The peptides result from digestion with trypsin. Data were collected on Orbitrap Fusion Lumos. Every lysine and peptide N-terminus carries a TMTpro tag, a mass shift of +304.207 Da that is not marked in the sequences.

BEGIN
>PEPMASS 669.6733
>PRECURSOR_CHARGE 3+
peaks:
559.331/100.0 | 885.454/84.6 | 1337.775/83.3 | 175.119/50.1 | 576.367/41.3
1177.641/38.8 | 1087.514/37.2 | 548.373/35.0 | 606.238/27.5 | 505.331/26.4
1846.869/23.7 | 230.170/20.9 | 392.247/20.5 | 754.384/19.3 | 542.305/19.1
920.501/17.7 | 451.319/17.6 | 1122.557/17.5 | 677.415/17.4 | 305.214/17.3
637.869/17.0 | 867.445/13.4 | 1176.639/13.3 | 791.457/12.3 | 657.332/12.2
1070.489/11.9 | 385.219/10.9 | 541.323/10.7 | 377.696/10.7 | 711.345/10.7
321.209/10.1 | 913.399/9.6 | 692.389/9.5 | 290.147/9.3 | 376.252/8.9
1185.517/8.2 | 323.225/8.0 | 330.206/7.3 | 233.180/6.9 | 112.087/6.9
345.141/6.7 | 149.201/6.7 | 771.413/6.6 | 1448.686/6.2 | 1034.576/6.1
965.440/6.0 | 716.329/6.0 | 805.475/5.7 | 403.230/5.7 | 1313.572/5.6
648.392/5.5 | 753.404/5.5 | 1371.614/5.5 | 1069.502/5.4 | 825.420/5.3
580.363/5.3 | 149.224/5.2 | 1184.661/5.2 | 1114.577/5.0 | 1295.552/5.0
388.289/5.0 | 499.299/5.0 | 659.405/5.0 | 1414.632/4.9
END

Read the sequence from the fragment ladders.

A neutral mass of 2005.998 Da follows from the precursor at m/z 669.6733 with charge 3+.

y series, read from the C-terminus, starting from water plus a proton (19.018):
y1 175.119: +156.101 = R
y2 290.147: +115.028 = D
y4 559.331: +269.184 = a gap that fits L/I + R (order open)
y6 771.413: +212.082 = a gap that fits D + P (order open)
y7 885.454: +114.041 = N
y9 1087.514: +202.060 = a gap that fits A + M, or C + V, or D + S (order open)
The whole peptide (MH+) lies 919.49 above the last y ion, matching a gap, not read here

b ions in order from the N-terminus, measured from a proton (1.007):
b1 392.247: +391.240 = S with the terminal +304.21
b2 505.331: +113.084 = L/I
b3 576.367: +71.036 = A
b4 677.415: +101.048 = T
b5 805.475: +128.060 = Q
b6 920.501: +115.026 = D
b8 1122.557: +202.056 = a gap that fits D + S (order open)
b? 1448.686: +326.129 = maybe Y + Y

Partial sequence: SLATQD[202.056 Da]N[212.082 Da][269.184 Da]DR. I and L are not distinguished.

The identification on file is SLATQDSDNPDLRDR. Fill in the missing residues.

202.056: SD, 202.059 by calculation
212.082: PD, 212.080 by calculation
269.184: LR, 269.185 by calculation
The whole peptide comes to 2005.999 Da, against 2005.998 measured.

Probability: 99%
Labelled peaks: 559.331 is y4, 885.454 is y7, 175.119 is y1, 576.367 is b3, 1087.514 is y9, 548.373 is a3, 505.331 is b2, 392.247 is b1, 754.384 is y6-NH3, 542.305 is y4-NH3, 920.501 is b6, 1122.557 is b8, 677.415 is b4, 305.214 is tag ion, 867.445 is y7-H2O, 657.332 is y5-NH3, 1070.489 is y9-NH3, 385.219 is internal DLR, 541.323 is y4-H2O, 377.696 is y6-NH3²⁺, 290.147 is y2, 1185.517 is y10-NH3, 112.087 is imm(R-NH3), 345.141 is internal TQD, 771.413 is y6, 1448.686 is b11, 716.329 is y12²⁺, 805.475 is b5, 1313.572 is y11-NH3, 753.404 is y6-H2O, 1069.502 is y9-H2O, 659.405 is b4-H2O, 1414.632 is y12-NH3